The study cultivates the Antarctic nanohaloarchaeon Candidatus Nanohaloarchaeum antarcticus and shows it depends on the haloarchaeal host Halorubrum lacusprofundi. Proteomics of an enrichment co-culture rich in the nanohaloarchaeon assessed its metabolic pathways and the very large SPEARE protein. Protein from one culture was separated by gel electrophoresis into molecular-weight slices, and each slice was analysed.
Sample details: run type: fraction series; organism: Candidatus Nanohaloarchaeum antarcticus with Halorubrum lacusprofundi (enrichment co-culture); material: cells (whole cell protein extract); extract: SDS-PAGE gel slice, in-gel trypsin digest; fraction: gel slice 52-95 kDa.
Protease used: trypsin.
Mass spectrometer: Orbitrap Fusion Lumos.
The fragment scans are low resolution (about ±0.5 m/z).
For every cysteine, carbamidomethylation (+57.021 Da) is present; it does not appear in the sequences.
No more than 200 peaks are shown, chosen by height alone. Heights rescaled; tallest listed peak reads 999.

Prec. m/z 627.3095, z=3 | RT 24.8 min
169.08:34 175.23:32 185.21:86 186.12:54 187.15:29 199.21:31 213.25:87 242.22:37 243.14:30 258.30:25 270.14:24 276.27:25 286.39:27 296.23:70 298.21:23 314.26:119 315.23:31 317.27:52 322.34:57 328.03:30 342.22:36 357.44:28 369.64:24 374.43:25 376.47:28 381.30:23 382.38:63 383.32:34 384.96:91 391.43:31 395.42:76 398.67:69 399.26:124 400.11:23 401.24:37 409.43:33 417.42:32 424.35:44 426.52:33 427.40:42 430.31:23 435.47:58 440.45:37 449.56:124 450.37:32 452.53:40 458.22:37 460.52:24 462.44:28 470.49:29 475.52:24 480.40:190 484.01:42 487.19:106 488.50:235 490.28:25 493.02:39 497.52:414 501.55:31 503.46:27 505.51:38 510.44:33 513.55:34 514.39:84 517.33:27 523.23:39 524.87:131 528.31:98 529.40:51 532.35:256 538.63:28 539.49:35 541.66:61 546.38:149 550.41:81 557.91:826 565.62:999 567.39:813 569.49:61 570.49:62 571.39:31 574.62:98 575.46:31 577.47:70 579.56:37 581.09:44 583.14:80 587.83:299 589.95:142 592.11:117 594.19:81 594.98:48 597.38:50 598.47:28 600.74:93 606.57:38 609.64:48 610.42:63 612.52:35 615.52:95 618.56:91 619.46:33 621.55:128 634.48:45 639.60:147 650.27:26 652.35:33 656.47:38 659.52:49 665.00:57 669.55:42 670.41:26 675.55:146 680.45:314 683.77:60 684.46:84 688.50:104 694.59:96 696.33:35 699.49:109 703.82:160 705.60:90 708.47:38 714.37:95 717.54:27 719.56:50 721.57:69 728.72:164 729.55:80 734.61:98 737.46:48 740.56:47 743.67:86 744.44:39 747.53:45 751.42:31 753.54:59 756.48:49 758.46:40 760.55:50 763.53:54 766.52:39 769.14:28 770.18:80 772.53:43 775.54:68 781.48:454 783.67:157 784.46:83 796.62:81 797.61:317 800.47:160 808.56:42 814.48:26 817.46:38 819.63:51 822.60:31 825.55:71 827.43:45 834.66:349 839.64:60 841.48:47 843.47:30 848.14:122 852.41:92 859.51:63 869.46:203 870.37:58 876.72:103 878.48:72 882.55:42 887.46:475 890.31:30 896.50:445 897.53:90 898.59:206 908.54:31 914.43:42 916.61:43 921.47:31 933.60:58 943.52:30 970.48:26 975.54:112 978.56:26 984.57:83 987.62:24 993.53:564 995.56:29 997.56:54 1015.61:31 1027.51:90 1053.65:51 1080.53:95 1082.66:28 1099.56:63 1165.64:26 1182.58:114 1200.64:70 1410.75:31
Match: GQGVKNDTSPDTISYAAR
Reliability: 99%
Other candidates: nothing close
Matched intensity: 38%
Annotation: [(175.23, "y1+"), (317.27, "y3+"), (480.40, "y4+"), (567.39, "y5+"), (680.45, "y6+"), (781.48, "y7+"), (896.50, "y8+"), (993.53, "y9+"), (497.52, "y9++"), (1080.53, "y10+"), (1410.75, "y13+"), (770.18, "y14++"), (848.14, "y16++"), (565.62, "y16+++"), (342.22, "b4+"), (699.49, "b7+"), (800.47, "b8+"), (887.46, "b9+"), (984.57, "b10+"), (1099.56, "b11+"), (1200.64, "b12+"), (600.74, "b12++"), (975.54, "y9-H2O+"), (488.50, "y9-H2O++"), (869.46, "b9-H2O+"), (1182.58, "b12-H2O+"), (314.26, "a4+"), (550.41, "b11++ or y5-NH3+"), (621.55, "parent-H2O+++"), (870.37, "b9-H2O+ 13C"), (897.53, "y8+ 13C")]